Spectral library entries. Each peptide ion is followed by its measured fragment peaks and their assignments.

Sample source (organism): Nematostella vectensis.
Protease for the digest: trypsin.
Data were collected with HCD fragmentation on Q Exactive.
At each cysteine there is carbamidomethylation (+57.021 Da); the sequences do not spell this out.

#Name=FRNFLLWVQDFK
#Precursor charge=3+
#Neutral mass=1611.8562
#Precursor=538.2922
|m/z (Th)|norm. int.|Ion|
|:---|:---|:---|
|120.08|536|F immonium|
|127.09|258||
|129.10|271|y1-H2O+|
|130.07|183||
|130.09|76|y1-NH3+|
|132.08|174||
|136.08|115||
|147.11|210|y1+|
|159.09|1000|W immonium|
|170.06|150||
|175.12|187||
|183.15|263||
|187.09|156||
|199.18|89||
|211.14|340||
|227.10|95||
|228.13|152|internal-VQ|
|233.17|96||
|240.17|440||
|244.09|107|internal-QD|
|257.20|143||
|258.16|176|internal-WV-CO|
|269.15|288||
|272.18|90|internal-LW-CO|
|276.17|90|y2-H2O+|
|286.16|117|internal-WV|
|287.15|76|b2-NH3+|
|294.18|646|y2+|
|300.17|110|internal-LW|
|303.18|84||
|317.18|100||
|324.23|82||
|325.69|661||
|343.16|200|internal-VQD|
|382.23|205||
|403.20|109|y6-NH3++|
|409.21|228|y3+|
|418.22|193|b3+|
|429.72|94||
|443.58|142||
|487.30|242||
|510.23|153||
|519.26|156|y4-H2O+|
|520.24|270|y4-NH3+|
|529.24|96|internal-WVQD|
|549.79|115||
|560.30|107||
|565.29|562|b4+|
|616.34|84||
|622.31|99||
|623.32|178||
|636.33|686|y5+|
|650.38|322|a5+|
|664.87|216||
|678.37|863|b5+|
|721.38|95||
|731.44|82||
|763.46|280|a6+|
|791.45|616|b6+|
|822.41|560|y6+|
|858.44|169||
|935.50|159|y7+|
|977.54|145|b7+|
|1005.51|162||
$$$$
Probability: 99%

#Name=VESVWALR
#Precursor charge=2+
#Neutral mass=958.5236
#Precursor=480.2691
|m/z (Th)|norm. int.|Ion|
|:---|:---|:---|
|70.07|26||
|72.08|1000|V immonium|
|73.71|21||
|73.72|36||
|81.27|23||
|84.04|22|E-H2O immonium|
|86.10|313|L/I immonium|
|102.06|116|E immonium|
|120.08|108||
|129.10|26||
|136.08|45||
|141.10|21||
|158.09|19|y1-NH3+|
|159.09|75|W immonium|
|159.11|68|internal-SV-CO|
|173.13|22||
|175.12|151|y1+|
|183.11|44||
|185.13|23|internal-AL|
|185.16|226||
|187.11|21|internal-SV|
|199.07|20|internal-ES-H2O|
|201.12|688|a2+|
|201.14|12||
|213.16|115||
|217.08|10|internal-ES|
|229.10|11||
|229.12|366|b2+|
|258.12|21|internal-WA|
|267.15|22||
|271.18|29|y2-NH3+|
|273.16|23|y4++|
|288.20|38|y2+|
|298.14|124|b3-H2O+|
|316.15|79|b3+|
|342.21|24|y3-NH3+|
|359.24|106|y3+|
|369.21|21||
|373.19|22|internal-SVW|
|397.21|20|b4-H2O+|
|432.26|36||
|444.22|16|internal-SVWA|
|452.33|18||
|528.29|21|y4-NH3+|
|545.32|312|y4+|
|632.37|56||
|644.39|80|y5+|
|731.42|524|y6+|
|745.46|76||
|746.46|78||
|842.45|31|y7-H2O+|
|860.46|78|y7+|
$$$$
Probability: 99%

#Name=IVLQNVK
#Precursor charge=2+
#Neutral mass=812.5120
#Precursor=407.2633
|m/z (Th)|norm. int.|Ion|
|:---|:---|:---|
|69.07|10||
|70.07|125||
|72.08|92|V immonium|
|84.05|19|Q-NH3 immonium|
|84.08|46|K-NH3 immonium|
|86.10|1000|L/I immonium|
|97.93|24||
|101.07|20|Q immonium|
|110.07|11||
|120.08|138||
|129.10|77|y1-H2O+|
|130.09|32|y1-NH3+|
|147.11|56|y1+|
|169.13|54||
|185.16|182|a2+|
|197.13|37||
|199.18|355||
|213.16|62|b2+|
|227.18|69||
|242.15|23|internal-LQ|
|257.16|43||
|258.14|84||
|272.17|26||
|275.17|90||
|293.66|199||
|312.16|107||
|356.19|33|internal-LQN|
|360.23|28|y3+|
|390.20|58||
|440.22|25||
|489.27|36||
|586.32|163||
|601.37|122|y5+|
|700.43|30|y6+|
$$$$
Probability: 90%

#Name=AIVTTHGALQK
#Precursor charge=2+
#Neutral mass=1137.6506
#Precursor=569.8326
|m/z (Th)|norm. int.|Ion|
|:---|:---|:---|
|84.04|31|Q-NH3 immonium|
|84.08|155|K-NH3 immonium|
|84.71|30||
|85.08|23||
|86.10|423|L/I immonium|
|97.94|33||
|101.07|24|Q immonium|
|110.07|194|H immonium|
|124.36|25||
|129.10|224|y1-H2O+|
|130.09|64|y1-NH3+|
|133.62|32||
|140.05|37||
|147.11|140|y1+|
|157.13|1000|a2+|
|175.12|33||
|179.67|26||
|185.13|800|b2+|
|185.14|51||
|201.12|97|internal-VT|
|239.17|62||
|242.15|46|internal-LQ|
|257.16|47|y2-H2O+|
|258.14|51|y2-NH3+|
|274.83|27||
|275.17|29|y2+|
|284.20|125|b3+|
|287.68|28||
|327.19|38|y6++|
|344.55|26||
|351.17|25||
|369.20|41|y7-NH3++|
|377.59|29||
|377.71|99|y7++|
|385.24|44|b4+|
|388.25|33|y3+|
|428.24|139|y8++|
|477.77|455|y9++|
|516.31|114|y5+|
|522.47|26||
|534.31|30|y10++|
|551.82|33||
|567.29|39||
|653.37|196|y6+|
|737.40|39|y7-NH3+|
|751.41|51|b8+|
|754.42|229|y7+|
|830.41|45||
|855.46|347|y8+|
|864.49|56|b9+|
|954.53|337|y9+|
|1094.49|30||
$$$$
Probability: 99%

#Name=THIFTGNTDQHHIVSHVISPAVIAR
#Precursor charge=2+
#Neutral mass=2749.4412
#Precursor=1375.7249
|m/z (Th)|norm. int.|Ion|
|:---|:---|:---|
|239.11|203|b2+|
|246.16|103|y2+|
|352.20|229|b3+|
|359.24|83|y3+|
|499.27|82|b4+|
|582.30|45|b5-H2O+|
|600.30|47||
|626.40|340|y6+|
|713.43|492|y7+|
|771.38|58|b7+|
|826.51|295|y8+|
|872.41|47||
|882.49|45||
|925.58|233|y9+|
|969.42|45||
|987.45|406|b9+|
|1062.64|212|y10+|
|1076.07|106|y20++|
|1115.51|113|b10+|
|1116.50|46||
|1126.60|136|y21++|
|1149.67|479|y11+|
|1191.60|44||
|1200.14|308|y22++|
|1201.11|44||
|1208.55|45||
|1224.57|61|a11+|
|1248.74|476|y12+|
|1252.57|189|b11+|
|1256.68|242|y23++|
|1257.64|57||
|1325.71|59||
|1345.19|51||
|1353.74|619||
|1354.19|275||
|1354.78|383||
|1357.73|64||
|1358.22|115||
|1360.70|44||
|1361.85|252||
|1366.70|481||
|1367.20|1000||
|1389.63|234|b12+|
|1396.61|68||
|1397.62|69||
|1474.69|43||
|1498.88|424|y14+|
|1502.71|220|b13+|
|1601.78|240|b14+|
|1635.94|201|y15+|
|1670.81|77|b15-H2O+|
|1746.98|92|y16-NH3+|
|1764.00|426|y16+|
|1825.88|94|b16+|
|1878.97|53||
|1880.02|57||
|1924.93|105|b17+|
|1980.08|64|y18+|
|1981.03|42||
|2038.03|172|b18+|
|2107.05|102|b19-H2O+|
|2151.16|70|y20+|
|2252.13|52||
|2253.17|58||
$$$$
Probability: 99%